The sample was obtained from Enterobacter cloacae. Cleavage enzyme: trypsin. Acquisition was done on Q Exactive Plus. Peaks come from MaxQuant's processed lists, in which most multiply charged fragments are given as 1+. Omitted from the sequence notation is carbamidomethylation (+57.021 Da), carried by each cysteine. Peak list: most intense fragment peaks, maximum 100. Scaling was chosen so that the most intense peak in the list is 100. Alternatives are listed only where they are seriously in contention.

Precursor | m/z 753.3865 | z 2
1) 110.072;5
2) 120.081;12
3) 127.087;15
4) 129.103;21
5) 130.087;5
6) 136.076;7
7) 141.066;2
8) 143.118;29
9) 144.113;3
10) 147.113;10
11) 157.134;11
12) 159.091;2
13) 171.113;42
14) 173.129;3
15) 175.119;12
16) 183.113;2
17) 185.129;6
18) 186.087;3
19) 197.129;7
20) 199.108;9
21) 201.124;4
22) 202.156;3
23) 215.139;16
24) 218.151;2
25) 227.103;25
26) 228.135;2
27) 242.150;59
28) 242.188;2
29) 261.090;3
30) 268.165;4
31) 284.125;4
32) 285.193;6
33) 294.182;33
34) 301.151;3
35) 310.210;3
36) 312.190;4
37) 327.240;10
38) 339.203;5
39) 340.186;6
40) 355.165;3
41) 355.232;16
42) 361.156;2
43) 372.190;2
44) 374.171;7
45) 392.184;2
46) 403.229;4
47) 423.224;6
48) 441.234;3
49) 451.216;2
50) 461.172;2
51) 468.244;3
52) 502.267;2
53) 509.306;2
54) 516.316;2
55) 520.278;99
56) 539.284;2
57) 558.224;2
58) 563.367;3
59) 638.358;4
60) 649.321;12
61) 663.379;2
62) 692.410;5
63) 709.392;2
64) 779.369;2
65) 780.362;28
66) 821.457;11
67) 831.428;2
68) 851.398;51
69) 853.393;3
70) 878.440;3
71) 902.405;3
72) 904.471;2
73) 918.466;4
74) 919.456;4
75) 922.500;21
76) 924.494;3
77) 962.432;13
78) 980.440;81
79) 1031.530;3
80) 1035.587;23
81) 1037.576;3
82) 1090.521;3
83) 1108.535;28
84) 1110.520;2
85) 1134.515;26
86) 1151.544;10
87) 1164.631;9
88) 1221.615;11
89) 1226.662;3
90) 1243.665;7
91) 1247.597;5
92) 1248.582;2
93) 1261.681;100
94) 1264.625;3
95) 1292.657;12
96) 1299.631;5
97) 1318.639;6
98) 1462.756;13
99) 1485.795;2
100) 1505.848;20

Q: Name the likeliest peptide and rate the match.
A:
- AVALK[Carbamyl]EAMEPEFK (confidence 0.90)

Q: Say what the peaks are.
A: 520.278: y4+, 980.440: y8+, 242.150: b3+, 851.398: y7+, 171.113: b2+, 294.182: y2+, 143.118: a2+, 780.362: y6+, 1134.515: y9-NH3+, 227.103: internal-EP, 129.103: y1-H2O+, 355.232: b4+, 962.432: y8-H2O+, 120.081: imm. F, 649.321: y5+, 157.134: internal-AL-CO, 147.113: y1+, 327.240: a4+, 1151.544: y9+, 199.108: internal-EP-CO, 374.171: internal-PEF, 285.193: internal-LK[Carbamyl], 185.129: internal-AL, 1318.639: y11-NH3+, 423.224: y3+, 1247.597: y10-NH3+, 130.087: y1-NH3+, 638.358: b6-NH3+, 261.090: internal-ME, 1264.625: y10+, 301.151: internal-K[Carbamyl]E, 461.172: internal-EAME, 509.306: b5-NH3+, 502.267: y4-H2O+, 372.190: internal-K[Carbamyl]EA, 709.392: b7-NH3+

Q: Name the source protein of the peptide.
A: Serine hydroxymethyltransferase (glyA, A0ABD0BPN9), residues 273 to 285 (not unique: other genes encoding it, 1).